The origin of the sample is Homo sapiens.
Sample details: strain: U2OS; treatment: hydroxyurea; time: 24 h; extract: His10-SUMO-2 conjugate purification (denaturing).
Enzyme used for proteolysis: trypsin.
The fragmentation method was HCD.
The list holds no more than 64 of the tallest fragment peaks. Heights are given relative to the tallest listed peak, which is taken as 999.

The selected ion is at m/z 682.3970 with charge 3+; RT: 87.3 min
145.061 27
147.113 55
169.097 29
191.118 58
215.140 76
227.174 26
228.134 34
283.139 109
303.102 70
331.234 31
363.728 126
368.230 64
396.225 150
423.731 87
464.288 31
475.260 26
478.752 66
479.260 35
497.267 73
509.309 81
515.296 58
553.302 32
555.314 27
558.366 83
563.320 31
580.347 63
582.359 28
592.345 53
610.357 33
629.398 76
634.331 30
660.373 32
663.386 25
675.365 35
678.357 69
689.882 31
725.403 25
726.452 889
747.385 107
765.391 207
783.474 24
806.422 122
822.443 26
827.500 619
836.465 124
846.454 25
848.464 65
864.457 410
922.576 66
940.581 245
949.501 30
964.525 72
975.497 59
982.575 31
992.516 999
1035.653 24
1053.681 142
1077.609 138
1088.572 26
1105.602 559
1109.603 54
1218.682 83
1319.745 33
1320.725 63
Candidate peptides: {"[Carbamyl]-TTLRYSVQLLTPANLLAK": 0.99}
Modifications: carbamylation on the N-terminus | Error: +0.5 ppm | Bond coverage: 13 of 17 | Taxon: Homo sapiens | Neutral mass: 2044.169 Da
Peak labels:
145.06 → b1
147.11 → y1
169.10 → internal PA
215.14 → internal TL
227.17 → internal LL
228.13 → internal VQ
283.14 → internal PAN
331.23 → y3
363.73 → y7^2
396.23 → internal PANL
423.73 → b7-18^2
509.31 → internal PANLL
515.30 → b4
553.30 → b9^2
558.37 → y5
580.35 → internal PANLLA
582.36 → y11-18^2
629.40 → y6
660.37 → b11^2
678.36 → b5
726.45 → y7
747.39 → b6-18
765.39 → b6
827.50 → y8
836.47 → a7
846.45 → b7-18
864.46 → b7
922.58 → y9-18
940.58 → y9
964.53 → a8
975.50 → b8-17
992.52 → b8
1035.65 → y10-18
1053.68 → y10
1077.61 → a9
1088.57 → b9-17
1105.60 → b9
1218.68 → b10
1319.75 → b11